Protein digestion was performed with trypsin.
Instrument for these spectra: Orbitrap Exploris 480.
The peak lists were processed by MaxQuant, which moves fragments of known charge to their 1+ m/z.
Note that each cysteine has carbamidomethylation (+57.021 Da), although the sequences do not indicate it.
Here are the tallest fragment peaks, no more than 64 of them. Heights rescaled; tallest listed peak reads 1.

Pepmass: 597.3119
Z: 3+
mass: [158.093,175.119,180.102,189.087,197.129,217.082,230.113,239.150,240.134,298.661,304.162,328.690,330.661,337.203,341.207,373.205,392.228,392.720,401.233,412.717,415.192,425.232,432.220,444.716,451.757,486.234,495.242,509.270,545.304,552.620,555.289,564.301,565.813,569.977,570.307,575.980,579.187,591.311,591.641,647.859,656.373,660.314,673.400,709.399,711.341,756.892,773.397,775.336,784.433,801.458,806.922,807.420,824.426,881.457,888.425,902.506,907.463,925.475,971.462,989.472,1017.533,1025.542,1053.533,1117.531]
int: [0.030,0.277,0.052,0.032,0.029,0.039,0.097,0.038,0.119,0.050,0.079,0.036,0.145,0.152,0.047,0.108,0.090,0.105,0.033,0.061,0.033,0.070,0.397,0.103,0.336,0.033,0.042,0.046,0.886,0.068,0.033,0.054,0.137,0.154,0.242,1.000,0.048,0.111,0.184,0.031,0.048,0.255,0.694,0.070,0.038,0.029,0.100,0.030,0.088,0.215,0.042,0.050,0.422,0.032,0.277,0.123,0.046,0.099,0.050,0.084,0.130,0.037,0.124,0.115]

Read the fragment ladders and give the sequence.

The precursor is at m/z 597.3119, its charge is 3+, and its neutral mass is 1788.914 Da.

y-ion ladder, read starting at the C-terminus, from H2O plus a proton (19.018):
y1 175.119: +156.101 = R
y2 304.162: +129.043 = E
y3 432.220: +128.058 = Q
y4 545.304: +113.084 = L/I
y5 673.400: +128.096 = K
y6 801.458: +128.058 = Q
y7 902.506: +101.048 = T
y8 1017.533: +115.027 = D
What remains between the final y ion and the whole peptide (MH+)? 772.39 = a gap, not read here

Reading from the N-terminal end, the b series starts at a proton (1.007):
b ion 660.314: +659.307 = a gap, not read here
b ion 773.397: +113.083 = L/I
b ion 888.425: +115.028 = D
b ion 989.472: +101.047 = T
b ion 1117.531: +128.059 = Q

Result: <659.307>LDTQKLQER, incomplete where a mass is shown. Each L may be isoleucine.

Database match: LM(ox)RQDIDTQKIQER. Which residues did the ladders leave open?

The gap of 659.307 is LM(ox)RQD, calculated 659.306.
The whole peptide comes to 1788.915 Da, against 1788.914 measured.

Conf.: confident
Matched peaks:
precursor-CH4SO(3+) 575.980
y_4 545.304
y_5 673.400
b_7-CH4SO 824.426
y_3 432.220
y_7(2+) 451.757
y_1 175.119
b_7 888.425
b_5 660.314
y_6 801.458
precursor-NH3(3+) 591.641
y_5(2+) 337.203
b_5(2+) 330.661
y_9(2+) 565.813
y_8 1017.533
b_9-CH4SO 1053.533
y_7 902.506
b_9 1117.531
precursor-H2O(3+) 591.311
y_6-NH3(2+) 392.720
b_7(2+) 444.716
b_6 773.397
b_8-CH4SO 925.475
TQ internal 230.113
y_6-H2O(2+) 392.228
y_6-NH3 784.433
b_8 989.472
y_2 304.162
b_6-CH4SO 709.399
b_8-H2O 971.462
y_5-NH3 656.373
y_8(2+) 509.270
b_8(2+) 495.242
DT internal 217.082
y_5-NH3(2+) 328.690
y_3-NH3 415.192
y_6(2+) 401.233
b_8-H2O(2+) 486.234
DT-CO internal 189.087
y_1-NH3 158.093
y_12-NH3(2+) 756.892
b_2-CH4SO 197.129